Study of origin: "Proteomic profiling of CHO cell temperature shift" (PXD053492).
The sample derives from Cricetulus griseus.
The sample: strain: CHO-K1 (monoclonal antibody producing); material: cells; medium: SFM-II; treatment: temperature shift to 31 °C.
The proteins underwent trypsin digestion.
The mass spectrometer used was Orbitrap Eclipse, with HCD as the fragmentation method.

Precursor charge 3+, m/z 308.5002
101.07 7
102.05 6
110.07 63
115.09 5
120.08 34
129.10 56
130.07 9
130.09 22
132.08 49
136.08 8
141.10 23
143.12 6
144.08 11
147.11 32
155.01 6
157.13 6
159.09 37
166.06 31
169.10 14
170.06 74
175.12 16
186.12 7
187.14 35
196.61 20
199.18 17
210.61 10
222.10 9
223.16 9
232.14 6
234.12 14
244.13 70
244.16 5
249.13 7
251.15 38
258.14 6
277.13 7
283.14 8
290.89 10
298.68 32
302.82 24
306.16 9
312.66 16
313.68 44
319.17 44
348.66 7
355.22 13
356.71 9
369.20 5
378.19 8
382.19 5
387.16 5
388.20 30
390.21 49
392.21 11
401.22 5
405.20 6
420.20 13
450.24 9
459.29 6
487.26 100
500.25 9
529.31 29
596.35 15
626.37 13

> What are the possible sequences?
1) WIHPASGR	near certain

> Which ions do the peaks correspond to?
175.12 (y1), 232.14 (y2), 319.17 (y3), 390.21 (y4), 487.26 (y5), 244.13 (y5^2), 312.66 (y6^2), 369.20 (y7^2), 302.82 (precursor-17^3), 306.16 (int(HPA)), 110.07 (imm. H), 159.09 (imm. W)

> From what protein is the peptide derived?
GTP:AMP phosphotransferase AK3, mitochondrial (Ak3, G3HS21), residues 129 to 136.